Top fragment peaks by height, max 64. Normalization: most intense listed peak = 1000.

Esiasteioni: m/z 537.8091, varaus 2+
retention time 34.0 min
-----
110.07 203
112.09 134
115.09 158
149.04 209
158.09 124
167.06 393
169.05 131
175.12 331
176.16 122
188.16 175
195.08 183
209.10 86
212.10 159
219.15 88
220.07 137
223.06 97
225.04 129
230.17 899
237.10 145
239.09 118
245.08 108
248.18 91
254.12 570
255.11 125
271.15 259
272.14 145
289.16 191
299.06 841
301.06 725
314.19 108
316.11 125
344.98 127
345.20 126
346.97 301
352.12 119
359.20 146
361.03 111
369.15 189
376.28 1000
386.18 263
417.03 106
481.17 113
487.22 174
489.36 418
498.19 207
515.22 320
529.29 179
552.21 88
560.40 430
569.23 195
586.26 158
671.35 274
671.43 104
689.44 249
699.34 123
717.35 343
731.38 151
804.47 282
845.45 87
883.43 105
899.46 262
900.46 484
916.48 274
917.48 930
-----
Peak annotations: 376.28 -> y1 | 489.36 -> y2 | 560.40 -> y3 | 689.44 -> y4 | 804.47 -> y5 | 271.15 -> b2 | 386.18 -> b3 | 515.22 -> b4 | 586.26 -> b5 | 699.34 -> b6 | 671.43 -> y4-H2O | 254.12 -> b2-NH3 | 369.15 -> b3-NH3 | 498.19 -> b4-NH3 | 569.23 -> b5-NH3 | 487.22 -> a4 | 671.35 -> a6 | 529.29 -> prec-NH3^2 | 316.11 -> int(DEA) | 112.09 -> imm R-NH3 | 230.17 -> tag ion
Candidate: NRDEAIK[TMT6plex]
Match probability: 98%
Molecular formula: C42[13C]4H80N13[15N]O15; Calculated mass: 1073.6032 Da; Precursor error: +0.4 ppm; Intensity explained: 42%; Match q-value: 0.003; Source protein: Myosin-9 (MYH9, P35579); Species: Homo sapiens

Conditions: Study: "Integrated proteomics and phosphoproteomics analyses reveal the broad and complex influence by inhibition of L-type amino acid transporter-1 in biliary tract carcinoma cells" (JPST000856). Source species: Homo sapiens. Experimental condition: strain: KKU-213; material: biliary tract cancer cells; extract: whole proteome. The digestion used trypsin. MS used: Q Exactive.